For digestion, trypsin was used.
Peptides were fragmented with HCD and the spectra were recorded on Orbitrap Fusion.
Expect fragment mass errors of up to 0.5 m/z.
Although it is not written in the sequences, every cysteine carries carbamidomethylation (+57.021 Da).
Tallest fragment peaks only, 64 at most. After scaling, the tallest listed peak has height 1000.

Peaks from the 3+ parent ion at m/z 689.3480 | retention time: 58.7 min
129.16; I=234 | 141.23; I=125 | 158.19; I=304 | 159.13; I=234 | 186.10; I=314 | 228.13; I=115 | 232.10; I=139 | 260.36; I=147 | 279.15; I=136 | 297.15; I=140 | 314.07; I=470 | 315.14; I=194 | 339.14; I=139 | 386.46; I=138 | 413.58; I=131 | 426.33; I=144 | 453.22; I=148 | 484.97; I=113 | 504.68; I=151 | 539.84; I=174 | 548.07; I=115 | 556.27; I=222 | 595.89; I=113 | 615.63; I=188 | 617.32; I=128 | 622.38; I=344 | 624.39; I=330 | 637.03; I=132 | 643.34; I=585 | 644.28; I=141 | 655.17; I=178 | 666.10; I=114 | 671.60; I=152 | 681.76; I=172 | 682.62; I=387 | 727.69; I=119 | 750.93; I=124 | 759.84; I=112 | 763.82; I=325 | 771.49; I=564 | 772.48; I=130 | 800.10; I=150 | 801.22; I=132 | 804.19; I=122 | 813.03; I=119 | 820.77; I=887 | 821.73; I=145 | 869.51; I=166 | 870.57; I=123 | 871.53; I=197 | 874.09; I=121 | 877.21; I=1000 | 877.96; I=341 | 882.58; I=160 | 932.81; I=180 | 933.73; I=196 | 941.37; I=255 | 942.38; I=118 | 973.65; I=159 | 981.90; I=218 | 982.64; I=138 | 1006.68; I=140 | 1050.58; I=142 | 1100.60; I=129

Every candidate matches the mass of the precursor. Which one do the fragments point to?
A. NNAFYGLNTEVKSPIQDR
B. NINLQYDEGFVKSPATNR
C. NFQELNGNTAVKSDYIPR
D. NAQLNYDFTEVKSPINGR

(D)
b and y ions with a match: 3 for A, 1 for B, 2 for C and 17 for D.

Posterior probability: 99%
Fragment assignments: 232.10: y2, 556.27: y5, 643.34: y6, 771.49: y7, 386.46: y7²⁺, 1100.60: y10, 624.39: y11²⁺, 681.76: y12²⁺, 763.82: y13²⁺, 820.77: y14²⁺, 877.21: y15²⁺, 186.10: b2, 314.07: b3, 297.15: b3-NH3, 644.28: y6 isotope, 772.48: y7 isotope